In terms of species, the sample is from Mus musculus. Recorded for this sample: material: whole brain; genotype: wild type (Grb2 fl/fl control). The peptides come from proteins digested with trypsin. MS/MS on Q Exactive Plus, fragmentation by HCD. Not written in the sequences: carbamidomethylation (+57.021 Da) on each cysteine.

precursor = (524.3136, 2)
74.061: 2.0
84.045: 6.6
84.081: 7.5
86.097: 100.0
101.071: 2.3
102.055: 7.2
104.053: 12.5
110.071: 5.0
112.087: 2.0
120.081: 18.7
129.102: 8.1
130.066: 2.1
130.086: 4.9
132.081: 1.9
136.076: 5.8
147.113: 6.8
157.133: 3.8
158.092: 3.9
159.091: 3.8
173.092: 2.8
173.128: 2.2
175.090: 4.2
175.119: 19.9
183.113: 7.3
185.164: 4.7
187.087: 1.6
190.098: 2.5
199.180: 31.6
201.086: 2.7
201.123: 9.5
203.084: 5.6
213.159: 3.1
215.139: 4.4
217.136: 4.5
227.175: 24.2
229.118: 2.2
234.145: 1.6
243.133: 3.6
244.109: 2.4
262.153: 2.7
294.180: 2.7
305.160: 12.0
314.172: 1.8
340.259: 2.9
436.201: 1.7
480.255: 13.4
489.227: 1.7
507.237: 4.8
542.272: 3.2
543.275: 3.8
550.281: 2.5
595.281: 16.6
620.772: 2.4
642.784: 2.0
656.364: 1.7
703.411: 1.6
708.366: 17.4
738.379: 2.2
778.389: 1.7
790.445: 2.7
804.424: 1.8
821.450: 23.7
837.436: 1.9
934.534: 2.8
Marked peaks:
  86.097 Imm-L/I
  112.087 Imm-R-17
  136.076 Imm-Y
  158.092 y1-17
  175.119 y1
  199.180 a2
  201.123 internal-ID-28
  227.175 b2
  229.118 internal-ID
  340.259 b3
  480.255 y4
  595.281 y5
  708.366 y6
  804.424 y7-17
  821.450 y7
  934.534 y8
Rank 1: LLLIDYAAR (confident)
Modifications: none
Chemical formula: C49H82N12O13
Calculated mass: 1046.6124 Da
Matched intensity: 58%
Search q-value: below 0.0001
Precursor neutral mass: 1046.613 Da